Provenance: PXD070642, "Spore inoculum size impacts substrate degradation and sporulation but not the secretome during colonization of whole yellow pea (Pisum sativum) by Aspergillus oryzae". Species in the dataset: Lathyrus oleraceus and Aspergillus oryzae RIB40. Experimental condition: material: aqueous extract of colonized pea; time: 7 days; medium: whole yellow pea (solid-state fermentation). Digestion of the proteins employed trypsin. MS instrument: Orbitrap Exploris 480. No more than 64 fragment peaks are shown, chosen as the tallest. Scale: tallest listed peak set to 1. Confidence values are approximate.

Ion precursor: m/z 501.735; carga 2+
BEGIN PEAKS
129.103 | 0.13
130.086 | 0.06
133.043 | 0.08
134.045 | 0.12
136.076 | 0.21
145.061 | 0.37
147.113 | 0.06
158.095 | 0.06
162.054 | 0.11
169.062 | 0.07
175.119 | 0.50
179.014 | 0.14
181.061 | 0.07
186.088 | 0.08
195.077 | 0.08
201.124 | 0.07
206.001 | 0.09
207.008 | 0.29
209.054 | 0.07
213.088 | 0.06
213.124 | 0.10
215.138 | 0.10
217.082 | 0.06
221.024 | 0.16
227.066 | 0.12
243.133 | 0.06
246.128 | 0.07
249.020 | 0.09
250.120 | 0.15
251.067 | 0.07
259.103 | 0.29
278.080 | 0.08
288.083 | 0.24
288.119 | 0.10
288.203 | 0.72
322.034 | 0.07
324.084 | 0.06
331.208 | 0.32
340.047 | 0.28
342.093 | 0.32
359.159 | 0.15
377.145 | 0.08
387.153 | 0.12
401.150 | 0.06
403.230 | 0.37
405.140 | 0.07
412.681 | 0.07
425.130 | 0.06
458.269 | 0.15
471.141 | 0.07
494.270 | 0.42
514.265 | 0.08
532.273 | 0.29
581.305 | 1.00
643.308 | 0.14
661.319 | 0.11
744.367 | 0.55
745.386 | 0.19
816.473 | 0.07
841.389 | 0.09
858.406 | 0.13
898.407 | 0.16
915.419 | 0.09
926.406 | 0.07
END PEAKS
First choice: SGNYSYGVR
Match confidence: 99%
Mods: none; Molecular formula: C43H63N13O15; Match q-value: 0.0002; Protein: DNA, SC103 (AO090103000384, Q2TY56); Observed mass: 1001.455 Da; Order not fixed by the main ion series: G7-V8
Fragment assignments:
- immonium Y, 136.076
- b2, 145.061
- y1-NH3, 158.095
- y1, 175.119
- b3, 259.103
- y3, 331.208
- b4-NH3, 405.140
- y4, 494.270
- y5, 581.305
- y6, 744.367
- y7-NH3, 841.389
- y7, 858.406
- y8-NH3, 898.407
- y8, 915.419